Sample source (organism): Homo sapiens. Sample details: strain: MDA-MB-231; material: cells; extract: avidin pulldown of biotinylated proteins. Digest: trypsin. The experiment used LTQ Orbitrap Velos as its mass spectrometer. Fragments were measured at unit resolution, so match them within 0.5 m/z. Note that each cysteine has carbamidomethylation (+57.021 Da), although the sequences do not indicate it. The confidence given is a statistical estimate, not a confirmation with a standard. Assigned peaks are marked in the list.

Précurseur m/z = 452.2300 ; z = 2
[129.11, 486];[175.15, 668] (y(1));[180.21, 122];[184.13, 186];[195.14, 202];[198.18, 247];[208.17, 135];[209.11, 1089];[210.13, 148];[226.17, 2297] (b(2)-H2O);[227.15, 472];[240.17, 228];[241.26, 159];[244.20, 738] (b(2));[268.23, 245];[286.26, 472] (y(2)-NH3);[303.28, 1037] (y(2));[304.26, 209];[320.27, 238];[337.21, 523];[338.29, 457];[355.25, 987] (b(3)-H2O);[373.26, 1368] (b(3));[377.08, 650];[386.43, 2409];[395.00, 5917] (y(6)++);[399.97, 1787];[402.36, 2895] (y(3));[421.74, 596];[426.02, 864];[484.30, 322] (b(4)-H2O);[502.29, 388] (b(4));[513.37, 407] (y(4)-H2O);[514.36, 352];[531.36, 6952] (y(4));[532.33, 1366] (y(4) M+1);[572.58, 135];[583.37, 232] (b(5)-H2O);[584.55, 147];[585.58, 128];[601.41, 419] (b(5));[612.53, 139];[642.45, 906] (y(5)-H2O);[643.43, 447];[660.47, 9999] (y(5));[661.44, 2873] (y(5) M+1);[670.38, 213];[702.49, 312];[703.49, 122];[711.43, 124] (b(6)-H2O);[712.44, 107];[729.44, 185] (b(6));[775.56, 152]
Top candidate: DKEEVQR, 98%
Formula: C36H62N12O15
Theoretical neutral mass: 902.4458 Da
Measured neutral mass: 902.445 Da
Order not fixed by the main ion series: none